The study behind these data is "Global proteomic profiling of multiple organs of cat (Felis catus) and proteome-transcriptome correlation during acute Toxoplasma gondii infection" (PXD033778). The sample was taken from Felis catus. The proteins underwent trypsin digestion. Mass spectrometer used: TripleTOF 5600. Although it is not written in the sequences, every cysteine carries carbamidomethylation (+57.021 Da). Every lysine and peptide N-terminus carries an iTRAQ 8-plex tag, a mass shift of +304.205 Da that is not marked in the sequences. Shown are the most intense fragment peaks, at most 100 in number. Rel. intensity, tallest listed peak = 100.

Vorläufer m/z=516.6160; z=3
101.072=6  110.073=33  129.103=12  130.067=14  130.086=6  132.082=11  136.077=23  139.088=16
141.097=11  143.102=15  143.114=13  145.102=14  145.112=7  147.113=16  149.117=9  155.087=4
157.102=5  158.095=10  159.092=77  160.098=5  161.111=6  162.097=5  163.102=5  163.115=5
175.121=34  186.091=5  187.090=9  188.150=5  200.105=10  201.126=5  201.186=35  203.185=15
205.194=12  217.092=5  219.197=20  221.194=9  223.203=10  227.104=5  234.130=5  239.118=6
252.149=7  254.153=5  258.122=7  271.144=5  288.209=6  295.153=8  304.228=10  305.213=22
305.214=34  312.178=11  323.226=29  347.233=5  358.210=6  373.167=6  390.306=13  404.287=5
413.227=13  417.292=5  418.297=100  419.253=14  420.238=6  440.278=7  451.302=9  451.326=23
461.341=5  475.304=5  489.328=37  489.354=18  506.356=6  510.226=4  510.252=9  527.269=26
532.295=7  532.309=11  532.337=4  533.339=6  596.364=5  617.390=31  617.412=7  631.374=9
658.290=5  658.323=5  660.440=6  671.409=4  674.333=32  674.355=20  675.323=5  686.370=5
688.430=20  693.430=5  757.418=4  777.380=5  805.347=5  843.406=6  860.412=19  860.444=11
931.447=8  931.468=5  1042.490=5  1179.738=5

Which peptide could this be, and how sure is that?
  LAQAWFNTHR (near certain)

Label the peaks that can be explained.
101.072 -> immonium Q, 110.073 -> immonium H, 158.095 -> y1-17, 159.092 -> immonium W, 175.121 -> y1, 200.105 -> AQ internal, 258.122 -> AW internal, 295.153 -> y2-17, 305.213 -> cleaved tag, 312.178 -> y2, 390.306 -> a1, 413.227 -> y3, 418.297 -> b1, 461.341 -> a2, 489.328 -> b2, 510.252 -> y4-17, 527.269 -> y4, 617.390 -> b3, 660.440 -> a4, 671.409 -> b4-17, 674.333 -> y5, 688.430 -> b4, 843.406 -> y6-17, 860.412 -> y6, 931.447 -> y7, 1042.490 -> y8-17

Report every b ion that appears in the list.
b1, b2, b3 and b4.

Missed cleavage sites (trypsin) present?
None.

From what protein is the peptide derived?
PAT complex subunit CCDC47 (CCDC47, A0ABI7XCE1), residues 163 to 172.